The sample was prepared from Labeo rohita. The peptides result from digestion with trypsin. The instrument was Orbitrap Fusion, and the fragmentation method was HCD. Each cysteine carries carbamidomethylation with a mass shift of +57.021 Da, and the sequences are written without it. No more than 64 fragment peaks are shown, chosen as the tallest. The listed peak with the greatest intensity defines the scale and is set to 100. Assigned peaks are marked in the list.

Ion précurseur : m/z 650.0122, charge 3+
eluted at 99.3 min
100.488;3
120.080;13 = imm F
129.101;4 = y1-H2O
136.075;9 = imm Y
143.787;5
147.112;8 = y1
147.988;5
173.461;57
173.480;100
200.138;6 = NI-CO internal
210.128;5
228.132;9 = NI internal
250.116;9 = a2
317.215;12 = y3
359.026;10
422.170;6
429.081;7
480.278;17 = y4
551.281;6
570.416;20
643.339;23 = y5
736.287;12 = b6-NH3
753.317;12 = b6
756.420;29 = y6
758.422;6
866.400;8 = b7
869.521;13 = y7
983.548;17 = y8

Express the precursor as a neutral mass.
1947.015 Da, found by subtracting 1.00728 from the m/z and multiplying the difference by 3.

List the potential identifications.
NYQEFALVNIIYYGLK
Probability: 0.99
Next best: none

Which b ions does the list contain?
b6 and b7.

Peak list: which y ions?
y1, y3, y4, y5, y6, y7 and y8.

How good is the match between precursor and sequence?
The m/z should be 650.0120 in theory, so the error is +0.3 ppm.

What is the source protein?
ATP synthase subunit gamma (ROHU_013043, A0A498LI09), residues 236 to 251.